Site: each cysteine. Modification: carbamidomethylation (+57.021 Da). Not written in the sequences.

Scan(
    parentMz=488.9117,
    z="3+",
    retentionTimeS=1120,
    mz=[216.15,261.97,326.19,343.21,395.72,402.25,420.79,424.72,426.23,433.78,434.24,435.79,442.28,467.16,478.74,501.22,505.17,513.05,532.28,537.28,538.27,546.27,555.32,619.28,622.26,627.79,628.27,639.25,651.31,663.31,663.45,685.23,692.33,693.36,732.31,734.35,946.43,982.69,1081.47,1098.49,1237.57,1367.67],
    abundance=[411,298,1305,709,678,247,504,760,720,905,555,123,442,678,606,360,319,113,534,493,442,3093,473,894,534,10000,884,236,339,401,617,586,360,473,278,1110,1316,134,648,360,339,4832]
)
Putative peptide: PIYGADDYRAAPR, probability 0.99
Mods: none; Formula: C65H97N19O20; Monoisotopic mass: 1463.7157 Da; Mass error: -1.7 ppm; Explained intensity: 60%; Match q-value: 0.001; Organism: Caulobacter vibrioides; Order not shown by the fragments: G4-D6, Y8-A10, A11-R13
Fragment assignments: 326.19 (y3-NH3); 343.21 (y3); 424.72 (y7 2+); 546.27 (y10 2+); 619.28 (y11-NH3 2+); 627.79 (y11 2+); 732.31 (b7); 946.43 (y8-NH3); 1237.57 (y11-NH3); 1367.67 (y12)

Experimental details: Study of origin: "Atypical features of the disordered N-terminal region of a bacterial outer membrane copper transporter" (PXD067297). The sample was sourced from Caulobacter vibrioides NA1000. Recorded for this sample: strain: NA1000; medium: PYE. Proteins were digested with trypsin. The instrument used was timsTOF Pro.